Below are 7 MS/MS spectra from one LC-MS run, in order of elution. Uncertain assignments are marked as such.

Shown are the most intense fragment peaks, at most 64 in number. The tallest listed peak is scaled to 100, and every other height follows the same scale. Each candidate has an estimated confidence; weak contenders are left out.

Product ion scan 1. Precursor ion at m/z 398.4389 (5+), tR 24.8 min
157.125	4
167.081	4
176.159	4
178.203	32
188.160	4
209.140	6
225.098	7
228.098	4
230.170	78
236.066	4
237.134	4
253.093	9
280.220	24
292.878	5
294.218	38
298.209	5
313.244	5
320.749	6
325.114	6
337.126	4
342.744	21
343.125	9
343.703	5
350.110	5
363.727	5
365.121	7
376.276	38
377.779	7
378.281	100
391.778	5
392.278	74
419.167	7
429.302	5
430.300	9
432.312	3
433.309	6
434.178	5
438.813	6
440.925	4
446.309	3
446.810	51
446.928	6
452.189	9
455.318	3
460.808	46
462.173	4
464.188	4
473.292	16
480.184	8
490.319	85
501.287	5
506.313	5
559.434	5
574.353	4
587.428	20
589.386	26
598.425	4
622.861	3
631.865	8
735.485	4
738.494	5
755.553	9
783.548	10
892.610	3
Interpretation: (tmt)-K(tmt)PVHP(ox)NDHVNK(tmt) (0.70)
Assigned peaks: 376.276: y1, 490.319: y2, 589.386: y3, 363.727: y4^2, 587.428: b1, 294.218: b1^2, 342.744: b2^2, 783.548: b3, 392.278: b3^2, 460.808: b4^2, 574.353: b6^2, 631.865: b7^2, 473.292: y2-NH3, 622.861: b7-H2O^2, 559.434: a1, 755.553: a3, 209.140: internal-VH-CO, 225.098: internal-DH-CO, 228.098: internal-P(ox)N, 237.134: internal-VH, 253.093: internal-DH, 343.125: internal-P(ox)ND, 480.184: internal-HP(ox)ND, 230.170: whole tag

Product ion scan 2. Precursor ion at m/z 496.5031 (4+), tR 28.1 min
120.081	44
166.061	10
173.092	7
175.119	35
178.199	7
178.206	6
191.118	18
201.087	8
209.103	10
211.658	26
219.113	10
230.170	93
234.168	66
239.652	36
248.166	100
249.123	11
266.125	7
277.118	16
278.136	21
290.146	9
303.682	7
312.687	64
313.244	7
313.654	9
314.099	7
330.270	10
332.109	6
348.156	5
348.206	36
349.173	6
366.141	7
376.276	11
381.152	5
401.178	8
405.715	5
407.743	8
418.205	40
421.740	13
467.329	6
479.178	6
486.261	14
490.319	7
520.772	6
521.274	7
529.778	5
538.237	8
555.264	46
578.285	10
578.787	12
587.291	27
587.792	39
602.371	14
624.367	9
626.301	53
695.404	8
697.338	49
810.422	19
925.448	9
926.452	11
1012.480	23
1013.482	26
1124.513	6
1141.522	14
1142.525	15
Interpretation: (tmt)-KHEAFESDLAAHQDR (0.99)
Mods: a TMT 6/10/11-plex tag on the N-terminus
Cleavages seen: 13 of 14
Assigned peaks: 175.119: y1, 290.146: y2, 418.205: y3, 555.264: y4, 278.136: y4^2, 626.301: y5, 313.654: y5^2, 697.338: y6, 349.173: y6^2, 810.422: y7, 405.715: y7^2, 925.448: y8, 1012.480: y9, 1141.522: y10, 248.166: b2^2, 624.367: b3, 312.687: b3^2, 695.404: b4, 348.206: b4^2, 421.740: b5^2, 486.261: b6^2, 529.778: b7^2, 587.291: b8^2, 401.178: y3-NH3, 538.237: y4-NH3, 239.652: b2-NH3^2, 303.682: b3-H2O^2, 520.772: b7-H2O^2, 578.285: b8-H2O^2, 330.270: a1, 467.329: a2, 173.092: internal-EA-CO, 191.118: internal-AF-CO, 201.087: internal-EA, 209.103: internal-AH, 219.113: internal-AF, 249.123: internal-FE-CO, 266.125: internal-HQ, 277.118: internal-FE, 314.099: internal-ESD-H2O, 332.109: internal-ESD, 348.156: internal-EAF, 381.152: internal-HQD, 479.178: internal-FESD, 120.081: imm. F, 230.170: whole tag, 521.274: b7-H2O^2 isotope, 578.787: b8-H2O^2 isotope, 587.792: b8^2 isotope, 926.452: y8 isotope, 1013.482: y9 isotope, 1142.525: y10 isotope

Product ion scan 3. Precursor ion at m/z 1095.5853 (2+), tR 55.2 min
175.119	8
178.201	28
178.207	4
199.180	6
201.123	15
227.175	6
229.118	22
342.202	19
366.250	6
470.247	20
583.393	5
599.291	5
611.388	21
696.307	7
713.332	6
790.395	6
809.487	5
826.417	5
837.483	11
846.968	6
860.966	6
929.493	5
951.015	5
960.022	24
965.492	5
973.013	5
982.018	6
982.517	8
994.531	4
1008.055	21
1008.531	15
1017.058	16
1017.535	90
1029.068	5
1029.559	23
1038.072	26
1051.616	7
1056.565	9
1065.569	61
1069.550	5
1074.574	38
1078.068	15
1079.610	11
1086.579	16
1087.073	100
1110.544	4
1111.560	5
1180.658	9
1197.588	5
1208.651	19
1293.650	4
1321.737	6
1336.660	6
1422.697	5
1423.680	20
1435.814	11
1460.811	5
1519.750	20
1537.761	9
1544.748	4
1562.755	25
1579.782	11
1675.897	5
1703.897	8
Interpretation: DILLRPELEELRNEHSAR (0.99)
Mods: none
Cleavages seen: 14 of 17
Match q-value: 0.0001
Assigned peaks: 175.119: y1, 470.247: y4, 599.291: y5, 713.332: y6, 982.517: y8, 1111.560: y9, 1579.782: y13, 790.395: y13^2, 1038.072: y17^2, 229.118: b2, 342.202: b3, 611.388: b5, 837.483: b7, 1079.610: b9, 1208.651: b10, 1321.737: b11, 860.966: b14^2, 929.493: b15^2, 973.013: b16^2, 1008.531: b17^2, 696.307: y6-NH3, 965.492: y8-NH3, 1336.660: y11-NH3, 1562.755: y13-NH3, 1029.068: y17-H2O^2, 1029.559: y17-NH3^2, 1460.811: b12-NH3, 1703.897: b14-NH3, 201.123: a2, 583.393: a5, 809.487: a7, 1051.616: a9, 1180.658: a10, 1086.579: precursor-H2O^2, 1087.073: precursor-NH3^2, 199.180: internal-IL-CO, 227.175: internal-IL

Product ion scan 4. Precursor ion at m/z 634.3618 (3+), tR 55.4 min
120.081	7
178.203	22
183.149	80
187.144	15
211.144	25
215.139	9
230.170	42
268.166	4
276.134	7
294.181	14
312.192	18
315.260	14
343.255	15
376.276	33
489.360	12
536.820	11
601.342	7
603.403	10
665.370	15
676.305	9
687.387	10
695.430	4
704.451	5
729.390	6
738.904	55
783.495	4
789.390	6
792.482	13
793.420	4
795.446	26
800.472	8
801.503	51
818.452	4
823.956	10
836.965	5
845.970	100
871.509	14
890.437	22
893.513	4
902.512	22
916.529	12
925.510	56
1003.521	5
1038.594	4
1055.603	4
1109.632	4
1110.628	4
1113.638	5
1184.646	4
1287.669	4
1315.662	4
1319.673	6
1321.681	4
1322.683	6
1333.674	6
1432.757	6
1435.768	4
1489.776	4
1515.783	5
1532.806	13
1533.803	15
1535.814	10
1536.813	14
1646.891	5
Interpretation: (tmt)-LSEQLAHTPTAFK(tmt) (0.80)
Assigned peaks: 376.276: y1, 695.430: y4, 792.482: y5, 343.255: b1, 687.387: b4, 800.472: b5, 871.509: b6, 315.260: a1, 120.081: imm. F, 230.170: whole tag

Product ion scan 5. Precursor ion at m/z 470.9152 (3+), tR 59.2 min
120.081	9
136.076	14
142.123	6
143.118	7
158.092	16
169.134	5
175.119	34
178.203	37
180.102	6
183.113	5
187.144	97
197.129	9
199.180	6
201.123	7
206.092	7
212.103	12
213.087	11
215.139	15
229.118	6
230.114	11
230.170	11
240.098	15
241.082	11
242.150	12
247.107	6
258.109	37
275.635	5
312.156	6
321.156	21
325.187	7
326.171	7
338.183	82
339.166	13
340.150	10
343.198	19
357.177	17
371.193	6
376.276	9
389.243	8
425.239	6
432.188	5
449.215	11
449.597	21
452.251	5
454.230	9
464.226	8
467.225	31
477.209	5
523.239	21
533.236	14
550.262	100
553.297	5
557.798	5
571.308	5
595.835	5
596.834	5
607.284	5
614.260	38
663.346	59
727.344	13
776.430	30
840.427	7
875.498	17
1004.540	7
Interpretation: TLQEVLIM(ox)EYR (0.99)
Mods: oxidation on M8
Cleavages seen: 8 of 10
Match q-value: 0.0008
Assigned peaks: 175.119: y1, 338.183: y2, 467.225: y3, 614.260: y4, 727.344: y5, 840.427: y6, 215.139: b2, 343.198: b3, 571.308: b5, 158.092: y1-NH3, 321.156: y2-NH3, 449.215: y3-H2O, 550.262: y4-CH4SO, 663.346: y5-CH4SO, 776.430: y6-CH4SO, 875.498: y7-CH4SO, 1004.540: y8-CH4SO, 197.129: b2-H2O, 325.187: b3-H2O, 326.171: b3-NH3, 454.230: b4-H2O, 553.297: b5-H2O, 187.144: a2, 201.123: internal-EV-CO, 229.118: internal-EV, 230.114: internal-QE-CO, 240.098: internal-QE-H2O, 242.150: internal-LQ, 258.109: internal-QE, 339.166: internal-QEV-H2O, 357.177: internal-QEV, 371.193: internal-LQE, 136.076: imm. Y

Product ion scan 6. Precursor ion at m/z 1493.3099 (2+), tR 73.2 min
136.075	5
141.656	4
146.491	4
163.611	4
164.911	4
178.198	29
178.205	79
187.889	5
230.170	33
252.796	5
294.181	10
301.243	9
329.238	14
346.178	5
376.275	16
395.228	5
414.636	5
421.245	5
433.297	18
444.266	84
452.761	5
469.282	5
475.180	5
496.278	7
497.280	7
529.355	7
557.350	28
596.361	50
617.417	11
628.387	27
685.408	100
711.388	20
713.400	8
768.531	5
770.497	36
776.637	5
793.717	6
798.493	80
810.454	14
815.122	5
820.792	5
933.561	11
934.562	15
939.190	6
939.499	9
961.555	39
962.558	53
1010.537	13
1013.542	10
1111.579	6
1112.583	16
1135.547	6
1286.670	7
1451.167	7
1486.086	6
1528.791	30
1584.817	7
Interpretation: (tmt)-VDIAGIYPPVTTPFTATAEVDYGK(tmt) at M+2 (0.99)
Mods: a TMT 6/10/11-plex tag on the N-terminus and a TMT 6/10/11-plex tag on K24
Cleavages seen: 15 of 23
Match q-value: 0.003
Assigned peaks: 376.275: y1, 433.297: y2, 596.361: y3, 711.388: y4, 810.454: y5, 939.499: y6, 1010.537: y7, 1111.579: y8, 329.238: b1, 444.266: b2, 557.350: b3, 628.387: b4, 685.408: b5, 798.493: b6, 961.555: b7, 301.243: a1, 529.355: a3, 770.497: a6, 933.561: a7, 294.181: internal-PPV, 346.178: internal-TPF, 395.228: internal-PPVT, 496.278: internal-PPVTT, 136.075: imm. Y, 230.170: whole tag, 934.562: a7 isotope, 962.558: b7 isotope, 1112.583: y8 isotope

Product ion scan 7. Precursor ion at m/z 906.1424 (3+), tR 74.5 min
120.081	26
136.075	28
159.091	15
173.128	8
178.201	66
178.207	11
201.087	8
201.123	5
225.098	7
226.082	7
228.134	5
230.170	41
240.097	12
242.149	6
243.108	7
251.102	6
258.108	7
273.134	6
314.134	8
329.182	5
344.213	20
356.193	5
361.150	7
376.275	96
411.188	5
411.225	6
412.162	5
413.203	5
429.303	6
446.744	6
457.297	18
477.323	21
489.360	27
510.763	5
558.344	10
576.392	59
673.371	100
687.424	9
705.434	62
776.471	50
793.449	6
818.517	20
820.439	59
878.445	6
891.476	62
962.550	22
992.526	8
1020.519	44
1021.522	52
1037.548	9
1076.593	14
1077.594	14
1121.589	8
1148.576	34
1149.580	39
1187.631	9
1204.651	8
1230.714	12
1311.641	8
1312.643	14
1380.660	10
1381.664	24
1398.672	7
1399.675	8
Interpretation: (tmt)-NITDFAEQYSIQNWAESIK(tmt) at M+1 (0.99)
Mods: a TMT 6/10/11-plex tag on the N-terminus and a TMT 6/10/11-plex tag on K19
Cleavages seen: 18 of 18
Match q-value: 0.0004
Assigned peaks: 376.275: y1, 489.360: y2, 576.392: y3, 705.434: y4, 776.471: y5, 962.550: y6, 1076.593: y7, 1204.651: y8, 344.213: b1, 457.297: b2, 558.344: b3, 673.371: b4, 820.439: b5, 891.476: b6, 1020.519: b7, 1148.576: b8, 1311.641: b9, 1398.672: b10, 687.424: y4-H2O, 1187.631: y8-NH3, 1380.660: b10-H2O, 429.303: a2, 992.526: a7, 173.128: internal-SI-CO, 201.087: internal-AE, 201.123: internal-SI, 240.097: internal-EQ-H2O, 242.149: internal-IQ, 243.108: internal-QN, 251.102: internal-YS, 258.108: internal-EQ, 329.182: internal-SIQ, 356.193: internal-IQN, 120.081: imm. F, 136.075: imm. Y, 159.091: imm. W, 230.170: whole tag, 1021.522: b7 isotope, 1077.594: y7 isotope, 1149.580: b8 isotope, 1312.643: b9 isotope, 1381.664: b10-H2O isotope, 1399.675: b10 isotope

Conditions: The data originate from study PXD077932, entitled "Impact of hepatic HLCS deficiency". In terms of species, the sample is from Mus musculus. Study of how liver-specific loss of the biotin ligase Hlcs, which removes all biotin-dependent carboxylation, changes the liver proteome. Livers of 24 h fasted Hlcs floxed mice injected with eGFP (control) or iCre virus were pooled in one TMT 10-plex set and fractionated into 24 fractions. Conditions of this sample: run type: fraction series; material: liver; genotype: Hlcs floxed; time: 24 h fasted; tmt mix: eGFP-injected control and iCre-injected Hlcs liver knockout; fraction: 9. Proteins were subjected to digestion with trypsin. Fragment spectra were generated by HCD and measured on Orbitrap Fusion Lumos.